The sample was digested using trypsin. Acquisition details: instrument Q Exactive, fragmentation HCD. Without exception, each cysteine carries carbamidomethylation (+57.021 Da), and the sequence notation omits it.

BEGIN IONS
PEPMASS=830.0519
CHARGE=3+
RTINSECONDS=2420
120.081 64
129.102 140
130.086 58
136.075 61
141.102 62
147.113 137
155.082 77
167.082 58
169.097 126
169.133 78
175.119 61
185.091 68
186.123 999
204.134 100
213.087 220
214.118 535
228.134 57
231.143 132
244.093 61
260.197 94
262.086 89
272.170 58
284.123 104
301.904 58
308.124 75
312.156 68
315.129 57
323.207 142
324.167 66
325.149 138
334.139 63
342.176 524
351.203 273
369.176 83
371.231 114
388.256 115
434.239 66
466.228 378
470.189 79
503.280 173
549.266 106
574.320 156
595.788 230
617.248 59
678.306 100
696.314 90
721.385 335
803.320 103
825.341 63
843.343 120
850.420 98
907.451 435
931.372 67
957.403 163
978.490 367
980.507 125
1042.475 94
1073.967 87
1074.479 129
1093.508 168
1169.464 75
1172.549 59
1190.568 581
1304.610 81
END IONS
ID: NVQPGPVDTEM[Oxidation]NPDAGEFADQLK, 0.60; or NVQP[Oxidation]GPVDTEMNPDAGEFADQLK, 0.35
Localization is not certain.
Neutral mass: 2487.134 Da
Peak annotations, taking the likeliest candidate:
y1	147.113
y2	260.197
y3	388.256
y4	503.280
y5	574.320
y6	721.385
y7	850.420
y8	907.451
y9	978.490
y10	1093.508
y11	1190.568
y11^2+	595.788
y12	1304.610
b2	214.118
b3	342.176
y1-H2O	129.102
y1-NH3	130.086
y3-NH3	371.231
y11-H2O	1172.549
b3-H2O	324.167
b3-NH3	325.149
a2	186.123
int. PG	155.082
int. PD-CO	185.091
int. PD	213.087
int. VQ	228.134
int. DQ	244.093
int. M[Oxidation]N	262.086
int. PDA	284.123
int. PVD	312.156
int. ADQ	315.129
int. GEF	334.139
int. PGPV	351.203
int. GPVD	369.176
int. PGPVD	466.228
int. PDAGE	470.189
Imm-F	120.081